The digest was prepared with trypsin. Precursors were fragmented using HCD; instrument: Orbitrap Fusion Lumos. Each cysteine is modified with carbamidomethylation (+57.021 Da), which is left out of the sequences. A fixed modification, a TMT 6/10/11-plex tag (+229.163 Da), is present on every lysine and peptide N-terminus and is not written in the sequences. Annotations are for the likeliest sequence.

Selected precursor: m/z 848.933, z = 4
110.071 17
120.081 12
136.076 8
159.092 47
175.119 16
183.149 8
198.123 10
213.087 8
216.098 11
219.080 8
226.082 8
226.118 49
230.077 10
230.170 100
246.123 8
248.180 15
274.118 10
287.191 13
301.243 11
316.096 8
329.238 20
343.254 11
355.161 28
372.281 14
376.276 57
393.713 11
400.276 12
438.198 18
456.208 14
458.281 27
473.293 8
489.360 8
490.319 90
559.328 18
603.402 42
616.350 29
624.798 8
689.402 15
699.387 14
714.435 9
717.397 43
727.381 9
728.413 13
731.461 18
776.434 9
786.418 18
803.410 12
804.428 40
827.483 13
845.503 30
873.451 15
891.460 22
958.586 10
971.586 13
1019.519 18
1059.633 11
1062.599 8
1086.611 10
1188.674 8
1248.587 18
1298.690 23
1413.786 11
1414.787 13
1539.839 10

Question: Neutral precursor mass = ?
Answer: It is 3391.703 Da, since (m/z − 1.00728) × 4 gives that value.

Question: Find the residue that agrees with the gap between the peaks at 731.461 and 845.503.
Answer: The gap equals 114.042 and corresponds to asparagine (N), which has a residue mass of 114.043.

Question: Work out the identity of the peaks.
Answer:
376.276 y1
490.319 y2
603.402 y3
731.461 y4
845.503 y5
958.586 y6
1059.633 y7
1188.674 y8
1413.786 y10
329.238 b1
458.281 b2
559.328 b3
616.350 b4
717.397 b5
804.428 b6
891.460 b7
1019.519 b8
1248.587 b10
473.293 y2-NH3
714.435 y4-NH3
699.387 b5-H2O
786.418 b6-H2O
873.451 b7-H2O
301.243 a1
689.402 a5
776.434 a6
198.123 int(PQ-CO)
216.098 int(SQ)
219.080 int(MS)
226.118 int(PQ)
230.077 int(ND)
246.123 int(SW-CO)
274.118 int(SW)
355.161 int(PQE)
456.208 int(PQET)
159.092 imm. W
230.170 tag ion
1414.787 y10 isotope

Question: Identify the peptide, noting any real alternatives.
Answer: VETGTSSQNDVDMSWIPQETLNQINK
Reliability: 0.99
Could also be: none in contention

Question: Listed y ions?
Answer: y1, y2, y3, y4, y5, y6, y7, y8 and y10.

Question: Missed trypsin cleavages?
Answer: None.

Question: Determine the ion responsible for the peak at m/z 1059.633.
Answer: m/z 1059.633 is assigned as y7, that is, the last 7 residues (TLNQINK), charge 1+.